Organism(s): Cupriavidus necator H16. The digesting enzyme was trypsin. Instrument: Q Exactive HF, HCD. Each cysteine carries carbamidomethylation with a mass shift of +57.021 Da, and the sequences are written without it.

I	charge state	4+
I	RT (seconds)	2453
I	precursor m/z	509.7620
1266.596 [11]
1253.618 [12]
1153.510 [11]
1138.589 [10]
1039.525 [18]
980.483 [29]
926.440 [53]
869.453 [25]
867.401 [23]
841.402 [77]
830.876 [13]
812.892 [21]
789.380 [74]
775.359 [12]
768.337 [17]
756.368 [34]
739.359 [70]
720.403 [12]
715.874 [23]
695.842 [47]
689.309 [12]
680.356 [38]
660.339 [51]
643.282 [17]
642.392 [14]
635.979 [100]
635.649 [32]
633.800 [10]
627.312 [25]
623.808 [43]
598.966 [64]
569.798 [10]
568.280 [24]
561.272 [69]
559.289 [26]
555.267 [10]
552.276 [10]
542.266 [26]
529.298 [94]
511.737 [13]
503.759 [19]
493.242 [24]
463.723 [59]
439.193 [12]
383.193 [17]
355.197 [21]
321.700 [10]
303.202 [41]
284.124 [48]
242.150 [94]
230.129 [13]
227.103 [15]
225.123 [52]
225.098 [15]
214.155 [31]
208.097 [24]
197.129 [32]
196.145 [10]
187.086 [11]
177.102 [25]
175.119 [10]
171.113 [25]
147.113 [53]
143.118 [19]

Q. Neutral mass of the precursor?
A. A neutral mass of 2035.019 Da follows from (m/z − 1.00728) × 4.

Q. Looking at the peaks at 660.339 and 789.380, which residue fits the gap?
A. Peak-to-peak difference 129.041; matches glutamate (E), residue mass 129.043.

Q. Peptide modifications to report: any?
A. Nope.

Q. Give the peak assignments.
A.
y1 147.113
y3 303.202
y5 529.298
y6 660.339
y7 789.380
y8 926.440
y8(2+) 463.723
y9 1039.525
y10 1138.589
y10(2+) 569.798
y11 1253.618
y11(2+) 627.312
y12(2+) 695.842
y13(2+) 739.359
y13(3+) 493.242
y14(2+) 812.892
y14(3+) 542.266
y15(2+) 841.402
y15(3+) 561.272
y16(3+) 598.966
b2 242.150
b2-NH3 225.123
b9-NH3 980.483
a2 214.155
internal LG-CO 143.118
internal LG 171.113
internal SH 225.098
internal PE 227.103
internal PEG 284.124
internal PEGV 383.193
internal SHDV 439.193

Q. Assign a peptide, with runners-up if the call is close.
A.
#1 LQLGFSHDVIHEMPEGVK - 99%

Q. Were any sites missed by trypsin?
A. Count: 0.

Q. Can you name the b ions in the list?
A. b2.

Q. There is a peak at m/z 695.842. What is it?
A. At m/z 695.842: y12(2+), corresponding to the last 12 residues (HDVIHEMPEGVK), charge 2+.